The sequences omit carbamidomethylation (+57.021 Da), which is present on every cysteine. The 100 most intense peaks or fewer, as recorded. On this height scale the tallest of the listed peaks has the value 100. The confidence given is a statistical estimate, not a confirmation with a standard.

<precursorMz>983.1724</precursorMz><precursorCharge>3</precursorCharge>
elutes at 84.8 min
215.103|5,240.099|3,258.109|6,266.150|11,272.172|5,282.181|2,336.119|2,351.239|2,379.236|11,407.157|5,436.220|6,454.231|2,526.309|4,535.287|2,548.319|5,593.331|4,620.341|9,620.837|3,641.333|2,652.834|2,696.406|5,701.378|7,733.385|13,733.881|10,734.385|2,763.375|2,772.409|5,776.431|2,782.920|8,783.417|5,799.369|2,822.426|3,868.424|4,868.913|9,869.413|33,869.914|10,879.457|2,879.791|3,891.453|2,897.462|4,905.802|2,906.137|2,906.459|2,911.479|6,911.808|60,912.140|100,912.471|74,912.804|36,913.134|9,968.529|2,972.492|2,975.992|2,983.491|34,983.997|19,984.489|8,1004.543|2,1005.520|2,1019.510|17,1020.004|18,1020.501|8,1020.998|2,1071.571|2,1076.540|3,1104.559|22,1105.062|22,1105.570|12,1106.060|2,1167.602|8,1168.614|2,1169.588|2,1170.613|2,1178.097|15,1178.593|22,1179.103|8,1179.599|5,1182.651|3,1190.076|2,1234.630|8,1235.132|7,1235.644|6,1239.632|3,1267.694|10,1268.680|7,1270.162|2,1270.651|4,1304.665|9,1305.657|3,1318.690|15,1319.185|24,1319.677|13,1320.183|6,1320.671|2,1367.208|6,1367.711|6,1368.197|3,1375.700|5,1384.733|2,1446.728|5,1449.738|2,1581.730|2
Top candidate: DVPPALFGISEQEVPEAPRPMVPSTQR
Probability correct: 0.99
Chemical formula: C130H207N35O41S | Calculated monoisotopic mass: 2946.4909 Da | Intensity explained: 68% | Bond coverage: 13 of 26 | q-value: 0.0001 | From protein: DNA 3'-5' helicase (pcrA, Q1DC55) | Protein's organism: Myxococcus xanthus | Order taken from the database: D1-V2, G8-I9, Q12-E13, P15-E16, A17-P18, R19-R27
Fragment matches:
mz,ion
912.140,y25^3 isotope
912.471,y25^3 2nd isotope
911.808,y25^3
912.804,y25^3 3rd isotope
1319.185,y24^2 isotope
1104.559,y20^2
1105.062,y20^2 isotope
1178.593,y21^2 isotope
1020.004,y18^2 isotope
1019.510,y18^2
1318.690,y24^2
1178.097,y21^2
733.385,y13^2
1319.677,y24^2 2nd isotope
1105.570,y20^2 2nd isotope
266.150,int(PPA)
379.236,int(PPAL)
733.881,y13^2 isotope
620.341,y11^2
1179.103,y21^2 2nd isotope
1020.501,y18^2 2nd isotope
782.920,y14^2
1234.630,y22^2
1235.132,y22^2 isotope
1367.208,y25^2
1235.644,y22^2 2nd isotope
1320.183,y24^2 3rd isotope
911.479,y16^2
1367.711,y25^2 isotope
783.417,y14^2 isotope
1179.599,y21^2 3rd isotope
215.103,b2
593.331,b6
897.462,y8-H2O
620.837,y11^2 isotope
879.791,y24^3 isotope
1169.588,y21-NH3^2
454.231,int(QEVP)
282.181,int(PAL)
1020.998,y18^2 3rd isotope
1270.162,y23^2
975.992,y17^2
734.385,y13^2 2nd isotope
879.457,y24^3
1071.571,y9

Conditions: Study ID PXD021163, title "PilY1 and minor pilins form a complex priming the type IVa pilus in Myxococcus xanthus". Sample from Myxococcus xanthus DK 1622. Conditions of this sample: strain: DK1622 derivative. Protease used: trypsin. Spectra were acquired on Q Exactive.